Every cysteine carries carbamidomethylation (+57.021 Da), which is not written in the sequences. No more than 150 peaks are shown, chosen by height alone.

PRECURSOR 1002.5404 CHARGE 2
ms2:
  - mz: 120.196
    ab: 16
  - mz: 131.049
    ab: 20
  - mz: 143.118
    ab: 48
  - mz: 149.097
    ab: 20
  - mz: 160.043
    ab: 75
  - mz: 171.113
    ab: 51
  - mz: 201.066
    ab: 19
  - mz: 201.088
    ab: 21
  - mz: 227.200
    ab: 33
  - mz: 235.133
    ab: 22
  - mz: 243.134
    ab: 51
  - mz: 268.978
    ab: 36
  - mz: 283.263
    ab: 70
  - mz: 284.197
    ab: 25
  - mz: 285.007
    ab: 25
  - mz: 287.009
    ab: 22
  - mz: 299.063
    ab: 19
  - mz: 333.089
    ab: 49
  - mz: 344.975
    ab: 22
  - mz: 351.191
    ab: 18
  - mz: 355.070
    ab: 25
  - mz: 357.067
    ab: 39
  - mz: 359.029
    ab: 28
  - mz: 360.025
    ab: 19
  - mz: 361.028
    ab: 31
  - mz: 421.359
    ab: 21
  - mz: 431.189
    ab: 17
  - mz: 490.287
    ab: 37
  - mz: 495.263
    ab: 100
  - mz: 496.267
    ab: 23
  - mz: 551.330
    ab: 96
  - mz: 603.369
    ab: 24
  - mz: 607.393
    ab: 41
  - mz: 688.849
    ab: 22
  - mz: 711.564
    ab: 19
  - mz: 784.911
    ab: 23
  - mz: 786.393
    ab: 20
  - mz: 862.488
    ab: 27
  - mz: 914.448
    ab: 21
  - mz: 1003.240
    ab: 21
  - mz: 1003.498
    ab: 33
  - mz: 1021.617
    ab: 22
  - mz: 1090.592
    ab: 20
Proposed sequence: AVLESTVDVEVTSAIELTK
Estimated confidence: 90%
Chemical formula: C87H150N20O33; Calculated mass: 2003.0674 Da; Precursor error: -0.6 ppm; Share of listed intensity explained: 17%; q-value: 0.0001; Source protein: ATP synthase subunit delta (atpH, B4F0E4); Location: 101-119; Organism: Proteus mirabilis; Neutral mass: 2003.066 Da; Order not shown by the fragments: A1-V2, E4-V9, E10-V11, T12-A14, E16-K19
Peaks accounted for: 490.287: y4, 603.369: y5, 862.488: y8, 1090.592: y10, 171.113: b2, 284.197: b3, 143.118: a2

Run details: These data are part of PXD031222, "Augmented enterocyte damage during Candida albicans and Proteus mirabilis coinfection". Species in the dataset: Candida albicans and Proteus mirabilis HI4320. Enzyme used for proteolysis: trypsin. Analysis was carried out on Q Exactive HF.